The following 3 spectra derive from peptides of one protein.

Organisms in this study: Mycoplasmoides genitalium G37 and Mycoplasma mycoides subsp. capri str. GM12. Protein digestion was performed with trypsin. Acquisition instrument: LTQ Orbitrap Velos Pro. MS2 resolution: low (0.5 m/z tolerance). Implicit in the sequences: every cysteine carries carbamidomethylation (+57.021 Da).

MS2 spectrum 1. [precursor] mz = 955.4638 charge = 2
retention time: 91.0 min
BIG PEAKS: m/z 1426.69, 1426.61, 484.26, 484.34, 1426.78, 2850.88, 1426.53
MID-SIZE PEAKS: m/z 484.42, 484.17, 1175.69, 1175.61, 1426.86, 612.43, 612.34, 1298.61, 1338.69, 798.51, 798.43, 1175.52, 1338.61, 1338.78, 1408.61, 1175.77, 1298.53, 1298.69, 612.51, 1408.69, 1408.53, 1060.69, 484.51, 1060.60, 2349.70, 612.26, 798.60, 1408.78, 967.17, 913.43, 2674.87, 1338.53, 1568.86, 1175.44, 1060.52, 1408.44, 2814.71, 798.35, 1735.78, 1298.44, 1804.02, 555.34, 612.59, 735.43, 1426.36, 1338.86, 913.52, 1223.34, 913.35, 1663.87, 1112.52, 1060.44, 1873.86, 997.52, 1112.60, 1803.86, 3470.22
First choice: DLLTEYDFDGEGAPVIR
Estimated confidence: secure
Peak labels: 484.26 = y4, 555.34 = y5, 612.43 = y6, 735.43 = b6, 798.51 = y8, 913.43 = y9, 997.52 = b8, 1060.69 = y10, 1112.52 = b9, 1175.69 = y11, 1298.61 = b11, 1338.69 = y12, 1408.61 = b13-H2O, 1426.69 = b13, 1568.86 = y14, 1663.87 = y15-H2O, 1735.78 = b16

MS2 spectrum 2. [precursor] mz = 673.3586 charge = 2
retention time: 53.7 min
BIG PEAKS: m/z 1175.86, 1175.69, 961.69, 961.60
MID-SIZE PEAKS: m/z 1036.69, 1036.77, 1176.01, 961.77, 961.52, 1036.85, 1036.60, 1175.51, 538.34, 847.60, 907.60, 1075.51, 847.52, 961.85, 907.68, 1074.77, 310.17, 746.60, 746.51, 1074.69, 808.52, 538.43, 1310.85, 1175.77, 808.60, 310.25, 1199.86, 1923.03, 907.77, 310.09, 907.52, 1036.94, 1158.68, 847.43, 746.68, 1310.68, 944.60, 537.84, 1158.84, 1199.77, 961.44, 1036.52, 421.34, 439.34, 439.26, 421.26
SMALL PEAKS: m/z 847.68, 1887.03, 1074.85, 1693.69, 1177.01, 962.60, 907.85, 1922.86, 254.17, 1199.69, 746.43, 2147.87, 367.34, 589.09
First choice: GITINTAHVEYK
Estimated confidence: secure
Peak labels: 254.17 = b3-H2O, 310.17 = y2, 367.34 = b4-H2O, 421.34 = y3-H2O, 439.34 = y3, 537.84 = y9++, 538.34 = y4, 746.60 = y6, 808.52 = b8, 847.60 = y7, 907.60 = b9, 944.60 = y8-NH3, 961.69 = y8, 1036.69 = b10, 1074.77 = y9, 1158.68 = y10-NH3, 1175.86 = y10, 1199.86 = b11

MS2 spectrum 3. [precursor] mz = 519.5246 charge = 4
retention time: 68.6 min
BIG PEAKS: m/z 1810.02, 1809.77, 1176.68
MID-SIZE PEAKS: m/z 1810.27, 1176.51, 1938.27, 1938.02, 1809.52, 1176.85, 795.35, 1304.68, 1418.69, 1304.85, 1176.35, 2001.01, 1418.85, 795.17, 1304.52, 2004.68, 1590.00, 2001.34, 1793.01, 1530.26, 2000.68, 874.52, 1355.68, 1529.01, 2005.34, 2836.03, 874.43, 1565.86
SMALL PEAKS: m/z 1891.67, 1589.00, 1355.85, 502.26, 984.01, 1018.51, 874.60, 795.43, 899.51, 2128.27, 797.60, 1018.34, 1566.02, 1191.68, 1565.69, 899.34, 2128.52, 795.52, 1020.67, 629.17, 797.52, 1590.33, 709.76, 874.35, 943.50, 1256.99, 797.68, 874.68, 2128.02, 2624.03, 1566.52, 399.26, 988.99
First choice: HKPFFNKYRPQFYFR
Estimated confidence: probable
Peak labels: 709.76 = y10++, 899.51 = b7, 1176.68 = y8, 1304.68 = y9, 1418.69 = y10, 1565.86 = y11, 1793.01 = y13-NH3, 1810.02 = y13, 1938.27 = y14

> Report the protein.
Elongation factor Tu (tuf, Q6MU81, Mycoplasma mycoides).

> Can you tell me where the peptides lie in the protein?
GITINTAHVEYK (60-71), DLLTEYDFDGEGAPVIR (156-172), HKPFFNKYRPQFYFR (321-335).

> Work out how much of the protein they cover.
Covered: 44 of 395 residues = 11%.